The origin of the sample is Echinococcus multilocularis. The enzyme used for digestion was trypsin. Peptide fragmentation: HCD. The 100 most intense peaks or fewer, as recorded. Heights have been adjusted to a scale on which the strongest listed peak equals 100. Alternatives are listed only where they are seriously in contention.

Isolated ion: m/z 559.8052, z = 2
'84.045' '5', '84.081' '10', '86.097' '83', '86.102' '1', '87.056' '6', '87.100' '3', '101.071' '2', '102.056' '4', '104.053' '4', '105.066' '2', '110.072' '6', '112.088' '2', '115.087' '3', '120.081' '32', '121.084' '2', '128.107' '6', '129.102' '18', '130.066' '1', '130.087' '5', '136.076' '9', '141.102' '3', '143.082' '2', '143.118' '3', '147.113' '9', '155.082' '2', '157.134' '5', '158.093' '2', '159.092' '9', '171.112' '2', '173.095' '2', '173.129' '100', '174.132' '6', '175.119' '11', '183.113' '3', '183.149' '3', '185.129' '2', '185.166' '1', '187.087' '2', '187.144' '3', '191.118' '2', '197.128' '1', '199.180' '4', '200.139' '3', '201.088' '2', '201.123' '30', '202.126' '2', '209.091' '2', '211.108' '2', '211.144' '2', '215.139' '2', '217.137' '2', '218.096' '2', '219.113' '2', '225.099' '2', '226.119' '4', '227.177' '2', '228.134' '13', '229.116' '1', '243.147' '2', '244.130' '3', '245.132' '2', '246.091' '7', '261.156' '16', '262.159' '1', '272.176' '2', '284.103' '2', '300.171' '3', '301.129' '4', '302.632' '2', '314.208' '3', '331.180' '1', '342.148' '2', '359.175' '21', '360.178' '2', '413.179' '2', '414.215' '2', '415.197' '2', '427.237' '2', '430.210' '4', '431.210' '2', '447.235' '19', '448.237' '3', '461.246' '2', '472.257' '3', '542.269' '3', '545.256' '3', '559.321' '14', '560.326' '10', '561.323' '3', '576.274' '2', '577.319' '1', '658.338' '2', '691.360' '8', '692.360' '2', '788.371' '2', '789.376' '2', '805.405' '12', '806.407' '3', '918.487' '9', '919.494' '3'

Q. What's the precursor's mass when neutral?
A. Result 1117.596 Da; calc: (m/z − 1.00728) × 2.

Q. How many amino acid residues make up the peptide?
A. The peptide has 9 residues.

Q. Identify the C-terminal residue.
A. Lysine (K)

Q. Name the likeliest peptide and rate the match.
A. SIINMLWNK
Confidence: near certain, 99%

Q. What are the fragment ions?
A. 84.08 = Imm-K-NH3, 86.10 = Imm-L/I, 87.06 = Imm-N, 87.10 = Imm-L/I iso1, 104.05 = Imm-M, 129.10 = y1-H2O, 130.09 = y1-NH3, 147.11 = y1, 159.09 = Imm-W, 173.13 = a2, 174.13 = a2 iso1, 183.11 = b2-H2O, 199.18 = internal II-CO, 200.14 = internal IN-CO, 201.12 = b2, 202.13 = b2 iso1, 217.14 = internal ML-CO, 218.10 = internal NM-CO, 227.18 = internal II, 228.13 = internal IN, 243.15 = y2-H2O, 244.13 = y2-NH3, 245.13 = internal ML, 246.09 = internal NM, 261.16 = y2, 262.16 = y2 iso1, 272.18 = internal LW-CO, 300.17 = internal LW, 301.13 = internal WN, 314.21 = b3, 359.18 = internal INM, 360.18 = internal INM iso1, 414.22 = internal LWN, 430.21 = y3-NH3, 431.21 = internal MLW, 447.24 = y3, 448.24 = y3 iso1, 472.26 = internal IINM, 542.27 = b5-NH3, 545.26 = internal NMLW, 691.36 = y5, 692.36 = y5 iso1, 788.37 = y6-NH3, 789.38 = y6-NH3 iso1, 805.41 = y6, 806.41 = y6 iso1, 918.49 = y7, 919.49 = y7 iso1